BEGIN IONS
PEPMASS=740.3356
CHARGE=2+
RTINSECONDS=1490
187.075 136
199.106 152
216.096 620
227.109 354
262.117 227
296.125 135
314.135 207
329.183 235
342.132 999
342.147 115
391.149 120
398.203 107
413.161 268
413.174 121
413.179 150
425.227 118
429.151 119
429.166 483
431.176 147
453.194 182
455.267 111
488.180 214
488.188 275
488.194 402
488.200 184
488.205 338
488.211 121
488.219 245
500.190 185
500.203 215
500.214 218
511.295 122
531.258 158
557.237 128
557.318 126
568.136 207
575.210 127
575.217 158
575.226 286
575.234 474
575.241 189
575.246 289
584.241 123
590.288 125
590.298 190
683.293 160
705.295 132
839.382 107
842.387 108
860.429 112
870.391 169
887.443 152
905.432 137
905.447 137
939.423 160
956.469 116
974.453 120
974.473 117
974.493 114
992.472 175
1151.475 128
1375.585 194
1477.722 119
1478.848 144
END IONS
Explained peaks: b(2)+ at 216.096; internal SPE-H2O at 296.125; internal SPE at 314.135; b(3)+ at 329.183; internal PED at 342.132; y(4)+ at 391.149; internal SPED at 429.166; y(5)+ at 488.200; y(6)+ at 575.234; b(5)+ at 590.298; b(8)-H2O+ at 887.443; b(8)+ at 905.432; b(9)-H2O+ at 974.453; b(9)+ at 992.472; y(11)+ at 1151.475; y(13)-NH3+ at 1375.585
Possible identities:
  SQLNFDSISPEDAG (confidence 90%)
Formula: C62H94N16O26 | Error: +2.8 ppm | Share of listed intensity explained: 36% | Cleavages seen: 6 of 13 | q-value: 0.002 | Source protein: B-cell receptor CD22 (CD22, P20273) | Precursor neutral mass: 1478.657 Da | Order not shown by the fragments: S1-Q2, N4-F5, D6-I8, E11-G14

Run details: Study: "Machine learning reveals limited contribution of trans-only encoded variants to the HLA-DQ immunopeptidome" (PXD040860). The analysed material came from Homo sapiens. Conditions of this sample: run type: fraction series; strain: IHW09023; material: HLA-homozygous B lymphoblastoid cells; medium: RPMI with 15% fetal bovine serum and sodium pyruvate; extract: HLA-DQ-bound peptides (SPVL3 antibody affinity eluate); fraction: RP-HPLC fraction 21. These are peptides measured without any protease digest. These spectra were measured on TripleTOF 5600.